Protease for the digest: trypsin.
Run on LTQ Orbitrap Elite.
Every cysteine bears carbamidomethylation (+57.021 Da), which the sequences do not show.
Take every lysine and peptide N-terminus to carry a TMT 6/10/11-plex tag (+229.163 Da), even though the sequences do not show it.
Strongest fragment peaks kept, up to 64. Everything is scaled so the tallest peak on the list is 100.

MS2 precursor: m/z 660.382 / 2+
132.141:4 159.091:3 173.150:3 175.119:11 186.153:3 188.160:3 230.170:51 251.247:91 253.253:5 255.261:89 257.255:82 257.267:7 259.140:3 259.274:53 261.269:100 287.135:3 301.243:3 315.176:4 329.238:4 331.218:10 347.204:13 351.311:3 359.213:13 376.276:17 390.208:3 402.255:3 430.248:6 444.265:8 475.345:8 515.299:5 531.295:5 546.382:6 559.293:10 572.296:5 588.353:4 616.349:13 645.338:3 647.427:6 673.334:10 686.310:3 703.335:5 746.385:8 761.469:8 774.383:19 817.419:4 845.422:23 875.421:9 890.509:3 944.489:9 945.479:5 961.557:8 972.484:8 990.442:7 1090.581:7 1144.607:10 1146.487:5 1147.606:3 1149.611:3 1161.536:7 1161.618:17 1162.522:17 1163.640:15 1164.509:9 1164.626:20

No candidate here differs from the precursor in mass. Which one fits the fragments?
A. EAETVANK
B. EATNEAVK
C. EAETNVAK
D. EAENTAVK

Option D. The b and y ion matches total 8 for A, 12 for B, 10 for C and 14 for D.

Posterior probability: 0.99
Interpreted peaks:
m/z 230.170: tag ion
m/z 331.218: a1
m/z 359.213: b1
m/z 376.276: y1
m/z 402.255: a2
m/z 430.248: b2
m/z 475.345: y2
m/z 531.295: a3
m/z 546.382: y3
m/z 559.293: b3
m/z 645.338: a4
m/z 647.427: y4
m/z 673.334: b4
m/z 746.385: a5
m/z 761.469: y5
m/z 774.383: b5
m/z 845.422: b6
m/z 890.509: y6
m/z 944.489: b7
m/z 961.557: y7